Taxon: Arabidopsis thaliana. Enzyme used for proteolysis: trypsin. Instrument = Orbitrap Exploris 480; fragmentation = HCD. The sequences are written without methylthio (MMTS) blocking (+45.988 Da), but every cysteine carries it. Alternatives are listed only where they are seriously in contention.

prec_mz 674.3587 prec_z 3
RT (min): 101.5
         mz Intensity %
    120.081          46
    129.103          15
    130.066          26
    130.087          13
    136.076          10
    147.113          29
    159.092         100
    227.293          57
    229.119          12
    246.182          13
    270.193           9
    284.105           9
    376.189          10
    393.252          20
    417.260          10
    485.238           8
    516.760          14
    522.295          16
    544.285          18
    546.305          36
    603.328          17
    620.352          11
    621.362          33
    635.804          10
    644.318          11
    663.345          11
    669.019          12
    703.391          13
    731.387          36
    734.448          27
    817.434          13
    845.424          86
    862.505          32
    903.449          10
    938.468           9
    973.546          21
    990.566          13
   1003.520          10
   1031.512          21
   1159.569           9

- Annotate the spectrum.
  120.08,Imm-F
129.10,y1-18
130.09,y1-17
147.11,y1
159.09,Imm-W
229.12,int(VE)
246.18,y2
270.19,b2
376.19,int(VEF)
393.25,y3
417.26,b3
522.30,y4
546.31,b4
603.33,b5
621.36,y5
635.80,b10-17^2+
644.32,b10^2+
703.39,a6
731.39,b6
734.45,y6
817.43,a7
845.42,b7
862.51,y7
973.55,y8-17
990.57,y8
1003.52,a8
1031.51,b8
1159.57,b9

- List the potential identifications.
  RLFEGQNWQQLVEFVK
Assignment confidence: 99%

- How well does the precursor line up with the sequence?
  Using the theoretical m/z of 674.3583, one obtains an error of +0.6 ppm.